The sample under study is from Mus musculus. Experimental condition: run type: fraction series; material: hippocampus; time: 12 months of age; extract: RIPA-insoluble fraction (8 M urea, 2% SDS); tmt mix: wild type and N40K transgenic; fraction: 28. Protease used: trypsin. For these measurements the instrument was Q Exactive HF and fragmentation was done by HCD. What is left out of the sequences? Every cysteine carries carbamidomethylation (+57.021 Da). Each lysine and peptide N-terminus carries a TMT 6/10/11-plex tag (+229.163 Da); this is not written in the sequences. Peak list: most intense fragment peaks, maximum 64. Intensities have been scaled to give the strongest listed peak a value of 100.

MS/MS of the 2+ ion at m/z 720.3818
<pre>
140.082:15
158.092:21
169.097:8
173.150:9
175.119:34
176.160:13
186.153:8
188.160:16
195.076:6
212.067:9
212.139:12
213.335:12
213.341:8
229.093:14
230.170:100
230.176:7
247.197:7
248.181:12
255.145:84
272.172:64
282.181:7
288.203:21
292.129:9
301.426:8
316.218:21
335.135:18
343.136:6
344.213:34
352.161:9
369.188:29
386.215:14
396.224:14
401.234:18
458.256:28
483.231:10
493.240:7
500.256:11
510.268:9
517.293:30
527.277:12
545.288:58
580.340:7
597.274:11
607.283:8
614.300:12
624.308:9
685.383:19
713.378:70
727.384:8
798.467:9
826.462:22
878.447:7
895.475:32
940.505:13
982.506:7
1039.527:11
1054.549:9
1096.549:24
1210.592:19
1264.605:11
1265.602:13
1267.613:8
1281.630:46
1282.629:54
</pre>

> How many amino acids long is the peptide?
12 residues.

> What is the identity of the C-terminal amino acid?
It is arginine (R).

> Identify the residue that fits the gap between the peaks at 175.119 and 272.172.
The interval measures 97.053 and matches proline (P), residue mass 97.053.

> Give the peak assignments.
y1 175.12
y2 272.17
y3 386.22
y4 500.26
y5 614.30
y6 727.38
y8 895.48
y9 982.51
y10 1039.53
y11 1096.55
b1 344.21
b2 401.23
b3 458.26
b4 545.29
b6 713.38
b7 826.46
b8 940.51
b9 1054.55
y1-NH3 158.09
y2-NH3 255.15
y3-NH3 369.19
y4-NH3 483.23
y5-NH3 597.27
y8-NH3 878.45
b4-H2O 527.28
a1 316.22
a4 517.29
a6 685.38
a7 798.47
int(PA) 169.10
int(NN) 229.09
int(PAL) 282.18
int(NNN) 343.14
int(PALN) 396.22
int(PALNN) 510.27
int(PALNNN) 624.31
tag ion 230.17

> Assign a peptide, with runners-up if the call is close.
* NGGSPALNNNPR - 0.99

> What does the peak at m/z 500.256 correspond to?
m/z 500.256 represents y4, namely the last 4 residues (NNPR), charge 1+.

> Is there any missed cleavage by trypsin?
There are none.

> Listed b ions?
b1, b2, b3, b4, b6, b7, b8 and b9.